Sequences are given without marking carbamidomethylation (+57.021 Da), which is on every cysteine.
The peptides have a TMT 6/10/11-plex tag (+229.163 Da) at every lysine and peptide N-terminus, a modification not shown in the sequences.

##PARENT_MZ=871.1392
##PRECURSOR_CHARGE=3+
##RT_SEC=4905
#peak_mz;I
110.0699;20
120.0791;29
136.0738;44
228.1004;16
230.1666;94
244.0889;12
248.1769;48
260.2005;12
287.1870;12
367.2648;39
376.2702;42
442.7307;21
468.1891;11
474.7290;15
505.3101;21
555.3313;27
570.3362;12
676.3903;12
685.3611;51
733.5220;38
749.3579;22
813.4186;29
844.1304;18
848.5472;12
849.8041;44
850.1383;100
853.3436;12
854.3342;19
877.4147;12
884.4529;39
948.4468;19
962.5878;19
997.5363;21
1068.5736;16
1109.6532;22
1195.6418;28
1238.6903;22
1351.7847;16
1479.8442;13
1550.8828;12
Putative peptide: GM(+15.99)SIDQALAQLEFNDKK
How sure: very high
Next best: none in contention
Chemical formula: C106[13C]12H194N25[15N]3O35S; Mass error: -12.9 ppm; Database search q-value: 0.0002; From protein: Large ribosomal subunit protein uL22m (Mrpl22, Q8BU88); Organism: Mus musculus; Stretches of unproven order: M2-D5
Fragment assignments: 850.1383: prec-64^3+ 13C | 230.1666: tag ion | 685.3611: b5-64 | 849.8041: prec-64^3+ | 376.2702: y1 | 884.4529: b7-64 | 367.2648: y2^2+ | 733.5220: y2 | 813.4186: b6-64 | 120.0791: imm. F | 555.3313: y5^2+ | 749.3579: b5 | 1109.6532: y5 | 1238.6903: y6 | 997.5363: b8-64 | 948.4468: b7 | 962.5878: y4 | 1351.7847: y7 | 1068.5736: b9-64 | 1479.8442: y8 | 287.1870: b1 | 1550.8828: y9 | 676.3903: y7^2+ | 877.4147: b6 | 848.5472: y3 | 570.3362: b4-64

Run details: Source species: Mus musculus. Conditions of this sample: run type: fraction series; material: striatum; mixed conditions: vehicle + L-dopa and sitagliptin + L-dopa; fraction: fraction 07. Digestion: trypsin. Which instrument and fragmentation? Orbitrap Exploris 240 and HCD.